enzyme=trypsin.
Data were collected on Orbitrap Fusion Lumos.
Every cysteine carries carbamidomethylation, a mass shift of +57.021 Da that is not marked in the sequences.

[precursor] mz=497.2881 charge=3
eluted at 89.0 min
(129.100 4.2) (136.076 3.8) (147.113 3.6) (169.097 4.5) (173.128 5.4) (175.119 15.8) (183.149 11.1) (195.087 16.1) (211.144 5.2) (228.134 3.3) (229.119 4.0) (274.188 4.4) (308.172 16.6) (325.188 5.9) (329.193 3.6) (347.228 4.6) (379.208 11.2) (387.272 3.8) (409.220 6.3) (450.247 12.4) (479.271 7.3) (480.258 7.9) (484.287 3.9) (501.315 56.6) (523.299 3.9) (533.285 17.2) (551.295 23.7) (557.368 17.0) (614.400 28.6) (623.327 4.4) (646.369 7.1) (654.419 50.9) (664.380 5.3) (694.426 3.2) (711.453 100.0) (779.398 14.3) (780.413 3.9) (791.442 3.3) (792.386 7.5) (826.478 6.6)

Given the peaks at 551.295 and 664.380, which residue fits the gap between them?
Between the peaks lies a gap of 113.085, matching leucine or isoleucine (L/I), for which the residue mass is 113.084.

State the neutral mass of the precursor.
1488.842 Da [(m/z − 1.00728) × 3].

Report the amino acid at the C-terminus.
It is arginine (R).

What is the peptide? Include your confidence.
1. GHLAATLDPLNIVR [firm, 99%]

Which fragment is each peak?
y1 (175.119); int(PL-CO) (183.149); b2 (195.087); int(PL) (211.144); int(LN) (228.134); int(LD) (229.119); y2 (274.188); b3 (308.172); int(PLN) (325.188); b4 (379.208); y3 (387.272); b5 (450.247); y4-NH3 (484.287); y4 (501.315); a6 (523.299); b6-H2O (533.285); b6 (551.295); y5 (614.400); b7-H2O (646.369); b7 (664.380); y6-NH3 (694.426); y6 (711.453); b8 (779.398); y7 (826.478)

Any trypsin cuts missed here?
No site was missed.

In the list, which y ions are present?
y1, y2, y3, y4, y5, y6 and y7.

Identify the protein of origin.
2-oxoglutarate dehydrogenase, mitochondrial (g.20848, A0A1B6EUW2, Cuerna arida), residues 132 to 145.

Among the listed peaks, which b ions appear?
b2, b3, b4, b5, b6, b7 and b8.